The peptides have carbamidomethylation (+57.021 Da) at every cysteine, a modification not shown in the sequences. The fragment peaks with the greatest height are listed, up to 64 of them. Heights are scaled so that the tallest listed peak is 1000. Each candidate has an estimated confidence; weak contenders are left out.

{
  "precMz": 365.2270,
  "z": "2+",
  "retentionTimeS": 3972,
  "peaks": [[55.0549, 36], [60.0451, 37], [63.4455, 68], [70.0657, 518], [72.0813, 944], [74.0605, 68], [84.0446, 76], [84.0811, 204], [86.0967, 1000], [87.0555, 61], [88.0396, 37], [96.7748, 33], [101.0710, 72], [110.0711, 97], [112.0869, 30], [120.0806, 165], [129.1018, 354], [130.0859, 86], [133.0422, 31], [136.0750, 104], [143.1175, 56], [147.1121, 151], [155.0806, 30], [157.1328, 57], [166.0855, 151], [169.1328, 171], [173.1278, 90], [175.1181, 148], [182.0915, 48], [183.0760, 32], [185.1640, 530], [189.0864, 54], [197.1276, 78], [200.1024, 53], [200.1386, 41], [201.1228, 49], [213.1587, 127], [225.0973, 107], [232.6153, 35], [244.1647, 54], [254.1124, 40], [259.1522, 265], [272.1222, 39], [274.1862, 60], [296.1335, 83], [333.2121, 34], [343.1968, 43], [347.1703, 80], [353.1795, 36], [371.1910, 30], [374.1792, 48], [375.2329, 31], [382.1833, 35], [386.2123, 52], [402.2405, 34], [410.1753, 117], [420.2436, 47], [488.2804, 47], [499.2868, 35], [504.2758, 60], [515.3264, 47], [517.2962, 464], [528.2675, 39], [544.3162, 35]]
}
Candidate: VLPSSVK (95%)
Modifications: none | Molecular formula: C33H60N8O10 | Error: -5.2 ppm | Share of listed intensity explained: 62% | Bond coverage: 4 of 6 | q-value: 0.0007 | Precursor neutral mass: 728.439 Da | Residues whose order the peaks leave open: V1-L2, S5-V6
Peak annotations: 60.0451 (imm(S)), 70.0657 (imm(P)), 72.0813 (imm(V)), 84.0811 (imm(K-NH3)), 86.0967 (imm(L/I)), 129.1018 (y1-H2O), 130.0859 (y1-NH3), 147.1121 (y1), 185.1640 (a2), 213.1587 (b2), 254.1124 (internal PSS-H2O), 259.1522 (y5++), 272.1222 (internal PSS), 333.2121 (y3), 371.1910 (internal PSSV), 420.2436 (y4), 499.2868 (y5-H2O), 517.2962 (y5)

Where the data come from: Sample details: organism: Synechococcus; treatment: cyanophage infection. Cleavage enzyme: trypsin. Acquisition details: instrument Q Exactive, fragmentation HCD.